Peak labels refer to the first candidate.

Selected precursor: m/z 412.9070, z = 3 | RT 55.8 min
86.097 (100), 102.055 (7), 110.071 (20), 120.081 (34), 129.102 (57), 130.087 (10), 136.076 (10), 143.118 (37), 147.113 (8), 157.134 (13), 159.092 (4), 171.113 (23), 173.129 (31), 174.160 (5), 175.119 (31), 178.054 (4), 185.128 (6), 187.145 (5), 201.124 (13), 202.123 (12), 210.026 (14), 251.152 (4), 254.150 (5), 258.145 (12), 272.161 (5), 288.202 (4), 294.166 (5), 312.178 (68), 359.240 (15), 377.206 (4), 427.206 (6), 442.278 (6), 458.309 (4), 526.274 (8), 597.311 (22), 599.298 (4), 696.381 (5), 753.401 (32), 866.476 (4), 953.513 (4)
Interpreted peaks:
175.119 → y1 +R
312.178 → y2 +H
427.206 → y3 +D
526.274 → y4 +V
597.311 → y5 +A
696.381 → y6 +V
753.401 → y7 +G
377.206 → y7 2+
953.513 → y9 +SI
171.113 → b2 +VA
294.166 → y2-H2O
143.118 → a2
157.134 → int(AL-CO)
173.129 → int(LS-CO)
185.128 → int(AL)
201.124 → int(LS)
254.150 → int(ALS-H2O)
258.145 → int(SIG)
272.161 → int(ALS)
86.097 → imm L/I
110.071 → imm H
Proposed sequence: VALSIGVAVDHR
Probability correct: 0.99
Calculated monoisotopic mass: 1235.6986 Da | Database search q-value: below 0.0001 | Stretches of unproven order: V1-A2, S4-I5

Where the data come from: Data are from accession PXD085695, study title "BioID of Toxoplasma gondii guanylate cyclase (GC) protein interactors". The sample was sourced from Toxoplasma gondii RH. Sample conditions: strain: RH; material: tachyzoites (purified from human foreskin fibroblasts); treatment: biotin 160 µM; time: 18 h; medium: D10 medium on human foreskin fibroblasts; extract: streptavidin pull-down of biotinylated proteins, on-bead trypsin digest. The protein sample was treated with trypsin for digestion. For these measurements the instrument was Q Exactive.